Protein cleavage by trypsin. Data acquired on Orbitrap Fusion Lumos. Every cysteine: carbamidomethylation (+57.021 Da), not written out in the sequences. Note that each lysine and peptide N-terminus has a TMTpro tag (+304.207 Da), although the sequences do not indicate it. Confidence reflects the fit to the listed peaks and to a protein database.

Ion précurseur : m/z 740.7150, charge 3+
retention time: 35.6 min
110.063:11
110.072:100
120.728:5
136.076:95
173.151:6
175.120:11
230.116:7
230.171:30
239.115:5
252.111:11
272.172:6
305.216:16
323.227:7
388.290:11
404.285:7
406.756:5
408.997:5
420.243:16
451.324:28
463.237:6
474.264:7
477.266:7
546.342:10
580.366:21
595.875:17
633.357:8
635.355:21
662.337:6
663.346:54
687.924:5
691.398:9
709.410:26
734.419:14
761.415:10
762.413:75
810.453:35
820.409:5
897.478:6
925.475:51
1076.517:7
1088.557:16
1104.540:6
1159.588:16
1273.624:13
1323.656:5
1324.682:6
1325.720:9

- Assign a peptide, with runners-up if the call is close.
  DGWVYYANHTEEK
P(correct): 99%

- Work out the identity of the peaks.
  Imm-H	110.072
Imm-Y	136.076
int. HT	239.115
int. NH	252.111
intact tag	305.216
b1	420.243
y1	451.324
y5(2+)	474.264
b2	477.266
y2	580.366
a3	635.355
b3	663.346
y3-18	691.398
y3	709.410
a4	734.419
b4	762.413
y4	810.453
b5	925.475
b6	1088.557
b7	1159.588
b8	1273.624

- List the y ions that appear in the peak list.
  y1, y2, y3, y4 and y5.